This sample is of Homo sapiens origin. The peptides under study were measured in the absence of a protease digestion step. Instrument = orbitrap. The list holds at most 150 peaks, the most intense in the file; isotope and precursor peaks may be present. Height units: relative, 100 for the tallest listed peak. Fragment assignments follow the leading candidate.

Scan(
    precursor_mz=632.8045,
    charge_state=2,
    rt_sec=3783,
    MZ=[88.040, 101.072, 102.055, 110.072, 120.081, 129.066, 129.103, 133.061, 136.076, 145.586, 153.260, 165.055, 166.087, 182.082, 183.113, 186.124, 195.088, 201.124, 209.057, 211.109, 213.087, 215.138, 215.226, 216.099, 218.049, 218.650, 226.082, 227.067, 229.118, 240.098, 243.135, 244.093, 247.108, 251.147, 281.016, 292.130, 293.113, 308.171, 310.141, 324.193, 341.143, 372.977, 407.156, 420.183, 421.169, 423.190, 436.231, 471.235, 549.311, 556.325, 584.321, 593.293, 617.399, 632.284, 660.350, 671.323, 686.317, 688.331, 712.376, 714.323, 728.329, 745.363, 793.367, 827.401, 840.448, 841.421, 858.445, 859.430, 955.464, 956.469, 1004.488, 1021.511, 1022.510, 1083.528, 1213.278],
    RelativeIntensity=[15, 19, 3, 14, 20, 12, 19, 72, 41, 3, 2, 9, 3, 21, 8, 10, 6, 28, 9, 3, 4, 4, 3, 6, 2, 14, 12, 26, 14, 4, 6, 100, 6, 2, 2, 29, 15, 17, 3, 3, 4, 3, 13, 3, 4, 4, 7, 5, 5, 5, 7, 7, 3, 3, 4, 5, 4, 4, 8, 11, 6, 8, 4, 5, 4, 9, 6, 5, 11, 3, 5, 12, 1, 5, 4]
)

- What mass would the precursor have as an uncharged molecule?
  M = (m/z − 1.00728) × 2 = 1263.594 Da.

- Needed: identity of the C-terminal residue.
  That is tyrosine (Y).

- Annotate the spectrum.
  182.08 (y1), 310.14 (y2), 688.33 (y5), 745.36 (y6), 858.45 (y7), 1021.51 (y8), 244.09 (b2), 407.16 (b3), 714.32 (b6), 827.40 (b7), 955.46 (b8), 1083.53 (b9), 292.13 (y2-H2O), 293.11 (y2-NH3), 421.17 (y3-NH3), 671.32 (y5-NH3), 728.33 (y6-NH3), 841.42 (y7-NH3), 1004.49 (y8-NH3), 226.08 (b2-H2O), 227.07 (b2-NH3), 88.04 (a1), 216.10 (a2), 195.09 (int GH), 308.17 (int LGH), 436.23 (int GHLQ), 471.24 (int YLGH), 101.07 (immonium Q), 110.07 (immonium H), 136.08 (immonium Y), 956.47 (b8+i), 1022.51 (y8+i)

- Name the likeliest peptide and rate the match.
  DQYLGHLQQY, 99%